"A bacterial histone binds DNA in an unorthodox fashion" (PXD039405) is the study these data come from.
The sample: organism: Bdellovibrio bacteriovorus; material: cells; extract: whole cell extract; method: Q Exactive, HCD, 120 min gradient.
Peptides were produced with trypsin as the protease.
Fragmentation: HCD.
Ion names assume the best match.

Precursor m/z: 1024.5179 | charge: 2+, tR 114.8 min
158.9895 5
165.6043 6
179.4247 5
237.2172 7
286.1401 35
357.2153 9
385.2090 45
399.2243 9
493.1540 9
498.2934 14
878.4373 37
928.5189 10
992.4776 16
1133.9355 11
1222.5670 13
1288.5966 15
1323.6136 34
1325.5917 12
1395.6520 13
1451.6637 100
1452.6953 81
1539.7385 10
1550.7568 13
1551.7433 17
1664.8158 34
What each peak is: 878.4373: y7 | 992.4776: y8 | 1222.5670: y10 | 1323.6136: y11 | 1451.6637: y13 | 1550.7568: y14 | 286.1401: b3 | 385.2090: b4 | 498.2934: b5 | 357.2153: a4
Best hit: GDLVLVGATTENPSYELNR
Estimated probability: 90%
Close rivals: none in contention
Explained intensity: 56% | Bond coverage: 8 of 18 | Order not fixed by the main ion series: G1-L3, G7-A8, T10-E11, P13-R19